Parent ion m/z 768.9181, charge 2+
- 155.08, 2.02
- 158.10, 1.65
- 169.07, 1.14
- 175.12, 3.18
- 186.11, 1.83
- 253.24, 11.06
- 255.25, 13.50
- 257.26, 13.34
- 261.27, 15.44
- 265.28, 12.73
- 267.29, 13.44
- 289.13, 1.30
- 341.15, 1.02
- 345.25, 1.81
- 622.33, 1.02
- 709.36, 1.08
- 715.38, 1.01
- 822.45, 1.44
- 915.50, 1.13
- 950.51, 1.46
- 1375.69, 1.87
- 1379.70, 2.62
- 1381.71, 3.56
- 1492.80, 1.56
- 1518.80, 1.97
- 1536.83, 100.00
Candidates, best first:
1. [+304.2071]-STESLQANVQR	90%
Modifications: a TMTpro tag on the N-terminus
Formula: C57[13C]7H110N18[15N]2O23
Precursor error: -0.8 ppm
Matched intensity: 53%
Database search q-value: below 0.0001
Measured neutral mass: 1535.822 Da
Stretches of unproven order: S1-E3, A7-Q10
Interpreted peaks:
- 155.08, 2.02 "unknown"
- 158.10, 1.65 "y1-NH3"
- 169.07, 1.14 "unknown"
- 175.12, 3.18 "y1"
- 186.11, 1.83 "unknown"
- 253.24, 11.06 "unknown"
- 255.25, 13.50 "unknown"
- 257.26, 13.34 "unknown"
- 261.27, 15.44 "unknown"
- 265.28, 12.73 "unknown"
- 267.29, 13.44 "unknown"
- 289.13, 1.30 "unknown"
- 341.15, 1.02 "unknown"
- 345.25, 1.81 "unknown"
- 622.33, 1.02 "b3"
- 709.36, 1.08 "b4"
- 715.38, 1.01 "y6"
- 822.45, 1.44 "b5"
- 915.50, 1.13 "y8"
- 950.51, 1.46 "b6"
- 1375.69, 1.87 "unknown"
- 1379.70, 2.62 "unknown"
- 1381.71, 3.56 "unknown"
- 1492.80, 1.56 "unknown"
- 1518.80, 1.97 "unknown"
- 1536.83, 100.00 "p"

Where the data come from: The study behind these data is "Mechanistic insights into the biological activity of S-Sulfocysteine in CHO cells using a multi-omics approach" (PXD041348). The sample is from Cricetulus griseus. Recorded for this sample: run type: fraction series; strain: CHO-K1 GS; material: cells; extract: tryptic peptides, high pH reversed-phase fraction; fraction: fraction 3. Protein cleavage by trypsin. MS instrument: timsTOF Pro.